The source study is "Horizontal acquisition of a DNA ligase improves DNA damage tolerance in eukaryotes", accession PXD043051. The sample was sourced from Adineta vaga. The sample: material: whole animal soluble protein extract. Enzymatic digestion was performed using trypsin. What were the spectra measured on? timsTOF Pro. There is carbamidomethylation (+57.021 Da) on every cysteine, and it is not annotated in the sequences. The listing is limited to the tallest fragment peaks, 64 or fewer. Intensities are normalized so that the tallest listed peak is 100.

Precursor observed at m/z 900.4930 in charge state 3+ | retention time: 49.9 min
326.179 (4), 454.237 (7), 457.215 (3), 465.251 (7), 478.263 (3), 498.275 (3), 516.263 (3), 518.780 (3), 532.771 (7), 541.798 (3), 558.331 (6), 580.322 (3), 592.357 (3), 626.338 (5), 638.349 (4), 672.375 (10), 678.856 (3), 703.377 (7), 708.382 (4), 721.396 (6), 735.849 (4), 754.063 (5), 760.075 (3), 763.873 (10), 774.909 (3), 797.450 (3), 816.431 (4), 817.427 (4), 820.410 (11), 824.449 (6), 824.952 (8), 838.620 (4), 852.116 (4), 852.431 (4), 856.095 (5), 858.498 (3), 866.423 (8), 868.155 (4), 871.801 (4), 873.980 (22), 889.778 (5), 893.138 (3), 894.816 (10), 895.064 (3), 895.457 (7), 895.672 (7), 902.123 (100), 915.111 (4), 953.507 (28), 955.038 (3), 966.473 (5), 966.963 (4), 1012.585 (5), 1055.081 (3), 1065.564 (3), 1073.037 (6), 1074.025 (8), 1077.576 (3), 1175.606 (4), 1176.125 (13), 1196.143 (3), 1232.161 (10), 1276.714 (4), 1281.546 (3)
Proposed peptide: VHLDKNQQTLVENKVPAFQSIYK 90%
Mods: none
Intensity explained: 27%
Backbone bonds with an ion: 9 of 22
Annotation:
| m/z | ion |
|---|---|
| 465.251 | b4 |
| 532.771 | b9(2+) |
| 580.322 | b10-H2O(2+) |
| 638.349 | y5 |
| 703.377 | b12(2+) |
| 817.427 | b7-H2O |
| 824.449 | b14(2+) |
| 824.952 | b14(2+)+i |
| 873.980 | b15(2+) |
| 894.816 | prec-NH3(3+) |
| 953.507 | y8 |
| 1175.606 | y20(2+) |
| 1232.161 | y21(2+) |
| 1276.714 | b11 |